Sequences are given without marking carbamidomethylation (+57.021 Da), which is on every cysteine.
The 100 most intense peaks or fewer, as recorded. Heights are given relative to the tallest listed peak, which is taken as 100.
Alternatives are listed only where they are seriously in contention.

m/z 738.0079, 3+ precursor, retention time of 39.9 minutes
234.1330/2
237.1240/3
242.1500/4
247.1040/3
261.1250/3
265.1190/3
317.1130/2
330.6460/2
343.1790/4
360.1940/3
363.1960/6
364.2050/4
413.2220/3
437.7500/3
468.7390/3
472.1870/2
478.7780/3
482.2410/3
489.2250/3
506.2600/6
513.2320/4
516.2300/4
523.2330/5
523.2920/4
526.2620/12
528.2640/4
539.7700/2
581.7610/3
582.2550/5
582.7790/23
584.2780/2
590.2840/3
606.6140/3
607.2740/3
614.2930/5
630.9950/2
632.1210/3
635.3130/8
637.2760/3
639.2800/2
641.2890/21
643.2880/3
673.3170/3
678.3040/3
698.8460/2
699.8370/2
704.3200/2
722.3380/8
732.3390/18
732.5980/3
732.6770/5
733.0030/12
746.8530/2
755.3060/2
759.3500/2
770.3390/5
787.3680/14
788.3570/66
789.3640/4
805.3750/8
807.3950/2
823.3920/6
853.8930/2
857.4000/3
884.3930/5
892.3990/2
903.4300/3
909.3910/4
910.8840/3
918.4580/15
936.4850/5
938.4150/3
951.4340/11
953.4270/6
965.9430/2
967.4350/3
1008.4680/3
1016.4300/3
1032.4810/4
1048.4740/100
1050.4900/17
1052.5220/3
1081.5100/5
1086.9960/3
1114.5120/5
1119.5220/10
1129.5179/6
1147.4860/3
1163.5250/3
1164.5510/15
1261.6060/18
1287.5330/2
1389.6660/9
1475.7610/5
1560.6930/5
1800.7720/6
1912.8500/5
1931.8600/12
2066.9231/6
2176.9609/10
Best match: YTIQESTINNPYFDYTSR [very high, 99%]
Modifications: none | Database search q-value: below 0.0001 | Source protein: DUF3857 domain-containing protein (SAMN05444388_101365, A0A1M5GDM5) | Species: Flavobacterium johnsoniae | Order not shown by the fragments: Y1-T2, I3-Q4, I8-N9, T16-R18
Peaks accounted for:
  363.1960 y3 +TSR
  526.2620 y4 +Y
  641.2890 y5 +D
  788.3570 y6 +F
  951.4340 y7 +Y
  1048.4740 y8 +P
  581.7610 y9^2+ +N
  1389.6660 y11 +IN
  853.8930 y14^2+ +EST
  265.1190 b2 +YT
  506.2600 b4 +IQ
  635.3130 b5 +E
  722.3380 b6 +S
  823.3920 b7 +T
  1164.5510 b10 +INN
  1261.6060 b11 +P
  770.3390 y6-18
  516.2300 y8-17^2+
  1560.6930 y13-17
  909.3910 y15-17^2+
  965.9430 y16-17^2+
  247.1040 b2-18
  360.1940 b3-18
  704.3200 b6-18
  805.3750 b7-18
  918.4580 b8-18
  237.1240 a2
  732.3390 parent-17^3+
  242.1500 internal-IQ
  261.1250 internal-PY
  732.6770 parent-17^3+ 13C
  789.3640 y6 13C

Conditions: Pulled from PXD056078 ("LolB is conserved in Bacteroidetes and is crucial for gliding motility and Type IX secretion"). Sampled organism(s): Flavobacterium johnsoniae. The protease used was trypsin. Analysis was carried out on timsTOF Pro.